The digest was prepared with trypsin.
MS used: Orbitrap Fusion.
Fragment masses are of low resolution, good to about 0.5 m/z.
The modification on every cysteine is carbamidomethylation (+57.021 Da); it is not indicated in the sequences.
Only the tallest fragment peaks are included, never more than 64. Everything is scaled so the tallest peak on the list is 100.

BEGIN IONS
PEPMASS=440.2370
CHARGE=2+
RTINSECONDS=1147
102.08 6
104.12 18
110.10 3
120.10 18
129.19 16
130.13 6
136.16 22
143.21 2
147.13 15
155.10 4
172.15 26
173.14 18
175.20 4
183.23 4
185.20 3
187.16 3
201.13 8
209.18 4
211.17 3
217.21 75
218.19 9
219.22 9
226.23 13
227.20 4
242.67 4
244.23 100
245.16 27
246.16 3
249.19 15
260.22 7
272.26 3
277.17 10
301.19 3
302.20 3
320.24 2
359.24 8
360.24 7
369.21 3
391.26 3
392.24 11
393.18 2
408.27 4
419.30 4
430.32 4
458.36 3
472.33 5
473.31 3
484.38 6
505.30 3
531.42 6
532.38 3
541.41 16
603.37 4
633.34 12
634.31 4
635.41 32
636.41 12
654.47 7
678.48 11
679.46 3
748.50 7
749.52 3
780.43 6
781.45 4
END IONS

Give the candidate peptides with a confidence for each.
MIYLDPK (prob. 99%)

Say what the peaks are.
244.23 → y2
217.21 → a2
635.41 → y5
245.16 → b2
136.16 → Y immonium
129.19 → y1-H2O
147.13 → y1
226.23 → y2-H2O
636.41 → b5
359.24 → y3
748.50 → y6
472.33 → y4
408.27 → b3
749.52 → y6 isotope

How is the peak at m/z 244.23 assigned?
The signal at m/z 244.23 corresponds to y2, namely the last 2 residues (PK), charge 1+.